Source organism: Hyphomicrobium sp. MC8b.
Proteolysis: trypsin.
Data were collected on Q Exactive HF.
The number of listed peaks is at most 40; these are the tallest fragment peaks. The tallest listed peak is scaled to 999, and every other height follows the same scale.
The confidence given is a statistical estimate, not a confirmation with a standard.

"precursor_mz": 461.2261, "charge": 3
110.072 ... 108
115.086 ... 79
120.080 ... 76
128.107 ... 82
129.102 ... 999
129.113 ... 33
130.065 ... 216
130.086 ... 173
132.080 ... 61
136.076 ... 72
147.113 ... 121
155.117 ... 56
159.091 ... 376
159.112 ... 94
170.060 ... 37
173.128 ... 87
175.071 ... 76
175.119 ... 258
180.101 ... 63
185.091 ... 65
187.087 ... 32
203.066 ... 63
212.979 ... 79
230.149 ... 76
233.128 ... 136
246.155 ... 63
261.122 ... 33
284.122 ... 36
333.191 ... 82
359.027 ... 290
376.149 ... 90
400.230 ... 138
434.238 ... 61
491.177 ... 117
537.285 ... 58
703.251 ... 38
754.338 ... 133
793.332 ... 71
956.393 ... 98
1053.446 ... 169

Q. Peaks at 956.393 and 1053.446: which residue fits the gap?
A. The observed gap, 97.053, agrees with the residue mass of proline (P), 97.053.

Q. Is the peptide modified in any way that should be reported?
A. No, nothing to report.

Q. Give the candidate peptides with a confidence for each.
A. VTKPYDDETWK - 99%

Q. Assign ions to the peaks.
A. {"129.10": "y1-H2O", "130.09": "y1-NH3", "136.08": "Imm-Y", "147.11": "y1", "159.09": "Imm-W", "173.13": "a2", "333.19": "y2", "376.15": "PYD internal", "434.24": "y3", "491.18": "PYDD internal", "793.33": "y6", "956.39": "y7", "1053.45": "y8"}

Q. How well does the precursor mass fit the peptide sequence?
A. Using the theoretical m/z of 461.2260, one obtains an error of +0.2 ppm.

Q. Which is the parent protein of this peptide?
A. Uncharacterized conserved protein, DUF2126 family (SAMN04488557_3179, A0A1I7NS88, Hyphomicrobium facile), residues 297 to 307.

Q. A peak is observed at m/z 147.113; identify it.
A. m/z 147.113 represents y1, namely the last residue (K), charge 1+.